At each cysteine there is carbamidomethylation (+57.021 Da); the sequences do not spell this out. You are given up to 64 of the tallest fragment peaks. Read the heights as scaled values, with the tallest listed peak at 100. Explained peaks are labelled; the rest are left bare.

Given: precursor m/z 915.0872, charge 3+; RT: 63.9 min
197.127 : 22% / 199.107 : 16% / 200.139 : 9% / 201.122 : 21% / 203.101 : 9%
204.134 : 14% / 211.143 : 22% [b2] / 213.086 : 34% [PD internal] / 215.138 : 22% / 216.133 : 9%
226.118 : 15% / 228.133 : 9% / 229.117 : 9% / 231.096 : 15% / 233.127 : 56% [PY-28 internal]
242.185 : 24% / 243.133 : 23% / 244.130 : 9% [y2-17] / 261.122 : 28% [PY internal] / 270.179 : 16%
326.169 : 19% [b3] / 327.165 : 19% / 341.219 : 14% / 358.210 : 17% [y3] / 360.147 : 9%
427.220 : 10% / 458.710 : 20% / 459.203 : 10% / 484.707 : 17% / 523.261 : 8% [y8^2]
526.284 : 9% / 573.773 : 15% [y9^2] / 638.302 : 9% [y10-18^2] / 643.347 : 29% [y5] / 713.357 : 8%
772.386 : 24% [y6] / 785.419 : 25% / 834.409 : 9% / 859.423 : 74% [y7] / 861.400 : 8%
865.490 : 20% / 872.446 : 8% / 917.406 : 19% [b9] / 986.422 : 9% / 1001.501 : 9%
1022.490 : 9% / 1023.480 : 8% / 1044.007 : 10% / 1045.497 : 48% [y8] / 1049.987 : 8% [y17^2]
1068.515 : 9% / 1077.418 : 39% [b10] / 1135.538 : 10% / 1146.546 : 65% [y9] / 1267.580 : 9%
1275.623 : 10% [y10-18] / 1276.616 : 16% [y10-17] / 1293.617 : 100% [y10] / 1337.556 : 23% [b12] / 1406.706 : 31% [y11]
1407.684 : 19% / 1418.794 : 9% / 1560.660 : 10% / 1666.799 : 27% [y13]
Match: LPDGFDGNTCPYIFTWSEERPNK - 99%
Modifications: only the fixed ones
Chemical formula: C123H175N31O39S
Precursor error: +0.5 ppm
Matched intensity: 58%
Bond coverage: 13 of 22
Source protein: SET domain-containing protein (PHATRDRAFT_42774, B7FPI0)
Residues the ladder does not order: L1-P2, G4-D6, G7-T9, P11-Y12, E19-R20, P21-K23

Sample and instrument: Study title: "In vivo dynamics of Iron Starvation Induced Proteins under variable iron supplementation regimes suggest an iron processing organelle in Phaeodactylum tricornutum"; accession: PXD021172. The sample under study is from Phaeodactylum tricornutum. Experimental condition: material: cells. The peptides come from proteins digested with trypsin. These spectra were measured on Q Exactive Plus.